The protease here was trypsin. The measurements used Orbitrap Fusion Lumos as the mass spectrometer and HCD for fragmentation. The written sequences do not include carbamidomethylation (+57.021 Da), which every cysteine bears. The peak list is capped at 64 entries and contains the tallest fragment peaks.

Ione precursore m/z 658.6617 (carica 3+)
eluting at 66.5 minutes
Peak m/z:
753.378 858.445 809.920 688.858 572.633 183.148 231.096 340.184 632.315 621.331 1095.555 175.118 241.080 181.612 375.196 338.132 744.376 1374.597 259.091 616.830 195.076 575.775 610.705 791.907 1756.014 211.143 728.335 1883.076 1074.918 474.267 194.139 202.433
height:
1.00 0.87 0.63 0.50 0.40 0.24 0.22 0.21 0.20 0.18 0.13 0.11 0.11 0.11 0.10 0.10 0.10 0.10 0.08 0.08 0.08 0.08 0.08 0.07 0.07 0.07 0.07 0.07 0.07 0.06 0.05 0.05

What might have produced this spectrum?
EEPLEILREEDFVAER
ID confidence: 99%

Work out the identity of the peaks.
175.118 → y1
183.148 → PL-CO internal
211.143 → PL internal
231.096 → a2
241.080 → b2-H2O
259.091 → b2
338.132 → b3-H2O
340.184 → EPL internal
375.196 → y3
474.267 → y4
572.633 → y14^3+
575.775 → y9^2+
621.331 → y5
632.315 → y10^2+
688.858 → y11^2+
744.376 → y12-H2O^2+
753.378 → y12^2+
809.920 → y13^2+
858.445 → y14^2+